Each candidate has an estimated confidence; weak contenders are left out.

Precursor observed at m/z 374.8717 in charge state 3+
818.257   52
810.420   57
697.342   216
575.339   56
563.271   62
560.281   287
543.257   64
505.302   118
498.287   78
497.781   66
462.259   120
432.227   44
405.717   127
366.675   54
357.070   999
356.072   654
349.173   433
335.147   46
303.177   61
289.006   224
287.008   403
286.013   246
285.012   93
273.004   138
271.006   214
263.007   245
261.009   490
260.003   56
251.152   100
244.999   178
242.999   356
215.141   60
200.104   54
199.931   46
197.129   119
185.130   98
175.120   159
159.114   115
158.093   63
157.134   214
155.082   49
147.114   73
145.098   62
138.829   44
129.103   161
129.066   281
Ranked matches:
* GAALLHQEGAR | 99%
Modifications: none | Theoretical neutral mass: 1121.5942 Da | Share of listed intensity explained: 27% | Bonds covered: 8 of 10 | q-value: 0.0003 | Measured neutral mass: 1121.593 Da | Stretches of unproven order: G1-A2, G9-A10
Annotated peaks: 129.066: b(2), 158.093: y(1)-NH3, 175.120: y(1), 200.104: b(3), 303.177: y(3), 349.173: y(6)(2+), 405.717: y(7)(2+), 432.227: y(4), 462.259: y(8)(2+), 497.781: y(9)(2+), 498.287: y(9)(2+)+i, 543.257: y(5)-NH3, 560.281: y(5), 697.342: y(6), 810.420: y(7)

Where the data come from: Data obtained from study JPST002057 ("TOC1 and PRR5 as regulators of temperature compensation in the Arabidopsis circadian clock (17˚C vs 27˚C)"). Species sampled: Arabidopsis thaliana. The study asks how the Arabidopsis circadian clock keeps a near-24 h period across ambient temperatures, focusing on the clock repressors TOC1 and PRR5 and their temperature-dependent ubiquitination and degradation by the E3 ligase LKP2. Proteolysis was carried out with trypsin. Spectra were acquired by HCD fragmentation; the instrument was Orbitrap Exploris 480.